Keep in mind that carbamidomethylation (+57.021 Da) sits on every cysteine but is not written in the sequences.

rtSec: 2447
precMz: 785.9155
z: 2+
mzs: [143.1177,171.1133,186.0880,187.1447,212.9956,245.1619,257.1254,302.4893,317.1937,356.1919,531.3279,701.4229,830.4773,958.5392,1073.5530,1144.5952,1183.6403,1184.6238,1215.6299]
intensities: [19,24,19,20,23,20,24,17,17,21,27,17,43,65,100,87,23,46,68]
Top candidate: VAGQAADGAEAVTLAAR
Confidence: 99%
Not ruled out: none
Chemical formula: C65H111N21O24
Error: +3.4 ppm
Explained intensity: 78%
Bonds covered: 9 of 16
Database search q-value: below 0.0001
Assigned peaks:
m/z 143.12: a2
m/z 171.11: b2
m/z 186.09: internal GQ
m/z 257.13: internal AGQ
m/z 317.19: y3
m/z 356.19: b4
m/z 531.33: y5
m/z 701.42: y7
m/z 830.48: y8
m/z 958.54: y10
m/z 1073.55: y11
m/z 1144.60: y12
m/z 1215.63: y13

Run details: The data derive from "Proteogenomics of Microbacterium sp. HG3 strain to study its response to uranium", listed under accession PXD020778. Organism of origin: Microbacterium sp. Recorded for this sample: strain: HG3. The protease here was trypsin. Instrument = Q Exactive HF.